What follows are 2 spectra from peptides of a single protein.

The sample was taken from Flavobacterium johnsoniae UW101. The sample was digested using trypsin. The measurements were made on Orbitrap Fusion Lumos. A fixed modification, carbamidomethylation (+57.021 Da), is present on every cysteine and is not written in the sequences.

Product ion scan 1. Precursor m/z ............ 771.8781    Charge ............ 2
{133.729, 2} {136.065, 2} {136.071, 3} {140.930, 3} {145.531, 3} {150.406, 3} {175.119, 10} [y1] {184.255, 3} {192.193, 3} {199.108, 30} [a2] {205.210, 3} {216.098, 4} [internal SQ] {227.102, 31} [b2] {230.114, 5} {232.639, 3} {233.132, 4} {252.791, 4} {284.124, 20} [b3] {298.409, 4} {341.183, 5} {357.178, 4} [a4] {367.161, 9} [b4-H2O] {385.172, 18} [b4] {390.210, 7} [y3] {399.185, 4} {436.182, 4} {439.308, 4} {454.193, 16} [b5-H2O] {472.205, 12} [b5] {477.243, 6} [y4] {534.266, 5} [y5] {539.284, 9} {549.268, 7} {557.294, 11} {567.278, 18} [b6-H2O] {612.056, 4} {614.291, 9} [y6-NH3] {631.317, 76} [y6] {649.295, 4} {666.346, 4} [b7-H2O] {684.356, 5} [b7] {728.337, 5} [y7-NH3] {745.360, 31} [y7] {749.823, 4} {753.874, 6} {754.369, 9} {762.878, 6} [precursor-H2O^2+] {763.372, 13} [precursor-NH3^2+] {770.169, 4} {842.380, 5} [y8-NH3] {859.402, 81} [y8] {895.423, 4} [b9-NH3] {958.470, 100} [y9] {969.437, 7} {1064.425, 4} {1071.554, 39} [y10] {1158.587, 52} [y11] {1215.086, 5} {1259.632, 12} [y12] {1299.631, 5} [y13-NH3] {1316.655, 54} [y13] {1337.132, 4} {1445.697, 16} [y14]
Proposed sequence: PEGTSIVNNPGSSQR [confident]

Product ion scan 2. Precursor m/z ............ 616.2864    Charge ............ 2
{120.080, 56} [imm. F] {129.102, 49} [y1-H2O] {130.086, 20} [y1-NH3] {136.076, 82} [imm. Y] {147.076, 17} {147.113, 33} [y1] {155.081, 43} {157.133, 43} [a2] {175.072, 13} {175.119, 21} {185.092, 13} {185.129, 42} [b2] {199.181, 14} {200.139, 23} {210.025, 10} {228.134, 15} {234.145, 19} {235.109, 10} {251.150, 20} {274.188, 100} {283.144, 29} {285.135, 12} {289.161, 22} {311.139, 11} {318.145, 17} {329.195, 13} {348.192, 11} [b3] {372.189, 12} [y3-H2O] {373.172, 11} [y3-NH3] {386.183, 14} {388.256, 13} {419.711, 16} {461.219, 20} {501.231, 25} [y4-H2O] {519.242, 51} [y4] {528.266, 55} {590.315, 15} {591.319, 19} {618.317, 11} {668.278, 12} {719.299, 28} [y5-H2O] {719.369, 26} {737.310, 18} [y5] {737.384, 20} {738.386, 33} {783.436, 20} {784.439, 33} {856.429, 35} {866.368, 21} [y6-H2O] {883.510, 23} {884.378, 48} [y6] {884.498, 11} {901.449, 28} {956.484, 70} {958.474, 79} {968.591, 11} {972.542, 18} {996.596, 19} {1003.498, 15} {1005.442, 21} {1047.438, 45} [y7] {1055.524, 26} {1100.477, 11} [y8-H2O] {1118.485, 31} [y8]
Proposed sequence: IAYFW[Dioxidation]EQDK [probable]

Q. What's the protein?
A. Secretion system C-terminal sorting domain-containing protein (Fjoh_3296, A5FEQ3).

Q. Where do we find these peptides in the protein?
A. PEGTSIVNNPGSSQR (183-197), IAYFWEQDK (247-255).

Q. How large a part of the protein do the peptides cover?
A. Coverage: 24 of 599 residues, 4%.